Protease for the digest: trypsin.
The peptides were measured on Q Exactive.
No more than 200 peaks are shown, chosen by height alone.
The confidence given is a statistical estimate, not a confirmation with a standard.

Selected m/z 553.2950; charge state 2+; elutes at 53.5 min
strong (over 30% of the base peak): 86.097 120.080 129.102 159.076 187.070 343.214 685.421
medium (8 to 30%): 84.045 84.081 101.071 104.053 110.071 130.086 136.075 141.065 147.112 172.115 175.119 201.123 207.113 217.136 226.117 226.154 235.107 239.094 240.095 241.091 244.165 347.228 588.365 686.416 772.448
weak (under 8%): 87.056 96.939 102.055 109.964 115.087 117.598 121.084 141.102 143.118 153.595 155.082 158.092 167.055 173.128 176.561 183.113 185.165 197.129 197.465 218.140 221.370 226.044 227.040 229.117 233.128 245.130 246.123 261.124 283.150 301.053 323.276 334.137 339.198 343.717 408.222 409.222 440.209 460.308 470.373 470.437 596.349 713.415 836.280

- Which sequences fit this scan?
  GEFSPGALSLK
ID confidence: secure, 99%

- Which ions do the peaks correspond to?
  84.045: imm E-H2O
84.081: imm K-NH3
86.097: imm L/I
102.055: imm E
120.080: imm F
121.084: imm F isotope
129.102: y1-H2O
130.086: y1-NH3
147.112: y1
155.082: int(PG)
159.076: a2
173.128: int(LS-CO)
183.113: int(LS-H2O)
187.070: b2
201.123: int(LS)
207.113: int(FS-CO)
226.117: int(PGA)
235.107: int(FS)
334.137: b3
339.198: int(PGAL)
343.214: y7++
343.717: y7++ isotope
347.228: y3
460.308: y4
588.365: y6
685.421: y7
772.448: y8

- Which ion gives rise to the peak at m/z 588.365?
  That peak, m/z 588.365, is y6: the last 6 residues (GALSLK), charge 1+.

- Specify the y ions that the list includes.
  y1, y3, y4, y6, y7 and y8.

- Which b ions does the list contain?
  b2 and b3.

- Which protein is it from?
  Putative Glycosyl transferase, group 1 (NITMOv2_3491, A0A0K2GG01), residues 125 to 135.